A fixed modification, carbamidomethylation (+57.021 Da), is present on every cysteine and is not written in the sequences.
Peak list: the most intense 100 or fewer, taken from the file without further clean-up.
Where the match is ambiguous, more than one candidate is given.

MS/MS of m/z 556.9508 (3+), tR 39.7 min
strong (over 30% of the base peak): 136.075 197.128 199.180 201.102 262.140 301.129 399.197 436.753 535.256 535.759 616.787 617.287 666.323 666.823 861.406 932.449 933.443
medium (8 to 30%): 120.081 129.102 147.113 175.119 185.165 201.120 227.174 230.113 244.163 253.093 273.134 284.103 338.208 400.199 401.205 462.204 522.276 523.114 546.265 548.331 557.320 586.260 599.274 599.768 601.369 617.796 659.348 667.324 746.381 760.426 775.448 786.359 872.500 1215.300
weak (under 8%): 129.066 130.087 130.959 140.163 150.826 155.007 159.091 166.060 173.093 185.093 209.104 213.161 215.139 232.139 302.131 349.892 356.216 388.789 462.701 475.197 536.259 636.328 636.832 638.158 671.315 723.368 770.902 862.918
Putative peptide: (-17.03)-QLLVYHADSLFHDK 99%
PTMs: cyclisation to pyroglutamate on the N-terminus
Calculated mass: 1667.8308 Da
Precursor error: -0.1 ppm
Backbone bonds with an ion: 11 of 13
Protein: Anaphase-promoting complex subunit 7 (ANAPC7, Q9UJX3)
Taxon: Homo sapiens
Precursor neutral mass: 1667.831 Da
Order taken from the database: Q1-L3
Interpreted peaks:
mz,ion
535.26,y9++
616.79,y10++
932.45,y8
535.76,y9++ isotope
197.13,a2
301.13,internal-YH
617.29,y10++ isotope
136.08,imm(Y)
262.14,y2
666.32,y11++
666.82,y11++ isotope
861.41,y7
399.20,y3
199.18,internal-LL-CO
338.21,b3
227.17,internal-LL
120.08,imm(F)
147.11,y1
129.10,y1-H2O
667.32,y11++ 2nd isotope
746.38,y6
185.17,internal-LV-CO
546.27,y4
400.20,internal-VYH
253.09,internal-HD
659.35,y5
273.13,internal-YH-CO
536.26,y9++ 2nd isotope
770.90,y13-NH3++
130.09,y1-NH3
209.10,internal-HA
302.13,internal-YH isotope
213.16,internal-LV

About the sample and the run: Species: Homo sapiens. Recorded for this sample: run type: fraction series; strain: MHCC97H; material: cells; health: hepatocellular carcinoma; method: Q Exactive, data-dependent LC-MS/MS; fraction: fraction 10. Spectra were acquired by HCD fragmentation.